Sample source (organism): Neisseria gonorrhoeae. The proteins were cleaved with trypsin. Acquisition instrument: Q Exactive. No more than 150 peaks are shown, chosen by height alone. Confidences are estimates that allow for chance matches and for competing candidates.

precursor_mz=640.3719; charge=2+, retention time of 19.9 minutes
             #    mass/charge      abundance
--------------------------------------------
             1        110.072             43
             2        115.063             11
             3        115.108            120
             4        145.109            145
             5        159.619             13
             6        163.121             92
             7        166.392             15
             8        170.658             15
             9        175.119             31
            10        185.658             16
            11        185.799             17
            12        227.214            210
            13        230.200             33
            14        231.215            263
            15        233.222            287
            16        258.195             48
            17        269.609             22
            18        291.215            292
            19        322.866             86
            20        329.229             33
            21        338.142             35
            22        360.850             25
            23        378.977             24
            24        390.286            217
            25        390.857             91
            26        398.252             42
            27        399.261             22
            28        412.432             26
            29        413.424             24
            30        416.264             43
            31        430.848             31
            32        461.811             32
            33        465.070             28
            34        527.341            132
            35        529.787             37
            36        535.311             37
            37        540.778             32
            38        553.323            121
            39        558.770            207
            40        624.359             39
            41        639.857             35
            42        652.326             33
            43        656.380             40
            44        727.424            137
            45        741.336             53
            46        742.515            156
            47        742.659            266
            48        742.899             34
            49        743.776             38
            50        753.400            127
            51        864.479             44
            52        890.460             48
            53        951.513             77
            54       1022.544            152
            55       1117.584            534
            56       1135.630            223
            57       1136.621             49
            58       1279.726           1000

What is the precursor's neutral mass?
1278.729 Da, from (m/z − 1.00728) × 2.

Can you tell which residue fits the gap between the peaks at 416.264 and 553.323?
Subtraction gives 137.059, which matches the residue mass of histidine (H) (137.059).

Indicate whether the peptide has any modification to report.
Yes. Mods: an iTRAQ 4-plex tag on the N-terminus and an iTRAQ 4-plex tag on K9.

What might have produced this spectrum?
#1 [iTRAQ4plex]-IASHAEHVK[iTRAQ4plex] | 99%

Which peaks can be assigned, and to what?
imm H = 110.07, reporter ion = 115.11, tag ion = 145.11, a1 = 230.20, b1 = 258.20, y1 = 291.22, b2 = 329.23, y2 = 390.29, b3-H2O = 398.25, b3 = 416.26, y3 = 527.34, b4-H2O = 535.31, b4 = 553.32, b5 = 624.36, y4 = 656.38, y5 = 727.42, b6 = 753.40, y6 = 864.48, b7 = 890.46, y7 = 951.51, y8 = 1022.54

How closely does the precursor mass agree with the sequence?
The calculated m/z comes out at 640.3717, for an error of +0.3 ppm.